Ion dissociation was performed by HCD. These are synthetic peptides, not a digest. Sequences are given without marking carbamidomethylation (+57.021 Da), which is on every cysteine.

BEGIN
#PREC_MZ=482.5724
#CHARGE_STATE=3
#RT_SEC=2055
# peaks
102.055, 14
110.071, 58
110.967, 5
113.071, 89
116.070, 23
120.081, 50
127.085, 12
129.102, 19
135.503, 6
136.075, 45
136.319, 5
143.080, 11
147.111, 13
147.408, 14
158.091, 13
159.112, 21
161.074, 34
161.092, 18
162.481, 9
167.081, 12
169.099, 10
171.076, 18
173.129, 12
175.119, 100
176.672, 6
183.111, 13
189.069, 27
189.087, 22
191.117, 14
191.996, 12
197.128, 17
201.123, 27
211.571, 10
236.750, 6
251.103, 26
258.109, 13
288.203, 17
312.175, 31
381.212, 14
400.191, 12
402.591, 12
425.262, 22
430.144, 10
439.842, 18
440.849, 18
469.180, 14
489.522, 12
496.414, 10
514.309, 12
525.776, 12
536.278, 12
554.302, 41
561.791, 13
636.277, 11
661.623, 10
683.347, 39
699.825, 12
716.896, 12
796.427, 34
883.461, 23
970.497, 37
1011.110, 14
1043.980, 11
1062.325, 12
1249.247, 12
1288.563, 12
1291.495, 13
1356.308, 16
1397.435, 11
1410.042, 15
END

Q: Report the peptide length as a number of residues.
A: It contains 13 residues.

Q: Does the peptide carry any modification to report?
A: No.

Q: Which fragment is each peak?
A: y1 = 175.119, y2 = 312.175, y3 = 425.262, y4 = 554.302, y5 = 683.347, y6 = 796.427, y7 = 883.461, y8 = 970.497, y9^2 = 536.278, b2 = 189.069, y1-17 = 158.091, a2 = 161.074, Imm-E = 102.055, Imm-H = 110.071

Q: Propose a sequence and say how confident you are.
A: GMVSTSSLEELHR (confidence 99%)

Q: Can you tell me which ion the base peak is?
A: Assignment for m/z 175.119: y1, i.e. the last residue (R), charge 1+.